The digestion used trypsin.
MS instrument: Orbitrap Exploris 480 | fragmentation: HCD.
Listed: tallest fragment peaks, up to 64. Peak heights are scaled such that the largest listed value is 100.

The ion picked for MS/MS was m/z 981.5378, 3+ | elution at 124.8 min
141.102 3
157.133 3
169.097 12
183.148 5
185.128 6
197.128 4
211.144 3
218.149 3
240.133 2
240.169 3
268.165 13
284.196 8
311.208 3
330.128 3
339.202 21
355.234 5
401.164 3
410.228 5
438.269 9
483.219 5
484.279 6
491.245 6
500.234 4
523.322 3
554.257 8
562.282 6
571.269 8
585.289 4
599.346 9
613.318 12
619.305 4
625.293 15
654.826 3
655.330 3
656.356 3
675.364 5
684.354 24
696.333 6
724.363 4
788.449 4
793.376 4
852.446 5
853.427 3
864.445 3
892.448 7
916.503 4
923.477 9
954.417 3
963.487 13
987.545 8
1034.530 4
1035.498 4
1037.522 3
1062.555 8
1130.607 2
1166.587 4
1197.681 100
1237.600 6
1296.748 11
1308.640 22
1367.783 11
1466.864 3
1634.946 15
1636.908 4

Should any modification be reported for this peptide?
Nope.

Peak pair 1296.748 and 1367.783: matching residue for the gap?
Measured gap 71.035 versus residue mass 71.037: a match to alanine (A).

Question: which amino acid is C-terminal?
Lysine, i.e. K.

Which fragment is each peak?
218.149: y2 | 491.245: y5 | 562.282: y6 | 675.364: y7 | 788.449: y8 | 916.503: y9 | 987.545: y10 | 1197.681: y12 | 599.346: y12++ | 1296.748: y13 | 1367.783: y14 | 1466.864: y15 | 1634.946: y17 | 185.128: b2 | 284.196: b3 | 355.234: b4 | 484.279: b5 | 613.318: b6 | 684.354: b7 | 852.446: b9 | 923.477: b10 | 1037.522: b12 | 1237.600: b14 | 1308.640: b15 | 157.133: a2 | 656.356: a7 | 141.102: internal AP-CO | 169.097: internal AP | 183.148: internal PI-CO | 197.128: internal VP | 211.144: internal PI | 240.133: internal APA | 268.165: internal PAV | 330.128: internal AEE | 339.202: internal APAV | 401.164: internal AEEA | 438.269: internal PAVAV | 483.219: internal PAAGGE | 523.322: internal PIAQL

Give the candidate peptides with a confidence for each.
AIVAEEAPAAGGEAAPAVAVPIAQLLASADAK, confident, 99%

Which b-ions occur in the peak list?
b2, b3, b4, b5, b6, b7, b9, b10, b12, b14 and b15.

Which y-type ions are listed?
y2, y5, y6, y7, y8, y9, y10, y12, y13, y14, y15 and y17.